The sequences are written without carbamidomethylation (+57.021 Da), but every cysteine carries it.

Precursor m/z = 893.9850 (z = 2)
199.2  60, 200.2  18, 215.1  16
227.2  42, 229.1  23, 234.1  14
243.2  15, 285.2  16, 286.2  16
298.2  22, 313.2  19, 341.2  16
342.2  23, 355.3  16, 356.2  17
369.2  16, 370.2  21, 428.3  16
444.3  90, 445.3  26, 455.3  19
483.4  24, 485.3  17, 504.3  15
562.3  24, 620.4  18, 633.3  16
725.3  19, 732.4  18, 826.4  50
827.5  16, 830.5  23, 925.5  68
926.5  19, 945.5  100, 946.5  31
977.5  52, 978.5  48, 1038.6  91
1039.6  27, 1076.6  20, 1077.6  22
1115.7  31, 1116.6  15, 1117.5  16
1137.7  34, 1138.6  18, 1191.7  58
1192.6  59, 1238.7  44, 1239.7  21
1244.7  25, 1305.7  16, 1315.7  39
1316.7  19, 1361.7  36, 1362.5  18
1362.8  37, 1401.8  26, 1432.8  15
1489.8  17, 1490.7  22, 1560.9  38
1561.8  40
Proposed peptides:
1. IIAGAGLDVFEQEPISK (0.99)
PTMs: none
Elemental formula: C81H131N19O26
Cleavages seen: 11 of 16
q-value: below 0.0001
Taxon: Nitrosopumilus maritimus
Residues whose order the peaks leave open: E11-E13, P14-I15, S16-K17
Matched peaks:
199.2,a2
227.2,b2
234.1,y2
298.2,b3
355.3,b4
444.3,y4
445.3,y4 M+1
455.3,a6
483.4,b6
830.5,y7
977.5,y8
1076.6,y9
1191.7,y10
1361.7,y12
1432.8,y13
1489.8,y14
1560.9,y15
1561.8,y15 M+1

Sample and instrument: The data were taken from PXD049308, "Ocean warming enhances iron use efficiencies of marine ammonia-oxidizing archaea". Taxonomy: Nitrosopumilus maritimus SCM1. Sample details: strain: SCM1; material: whole cells; medium: trace metal clean medium with 1 mM ammonia. The protease here was trypsin. Measurements were performed with Orbitrap Fusion as the instrument. Fragments were measured at unit resolution, so match them within 0.5 m/z.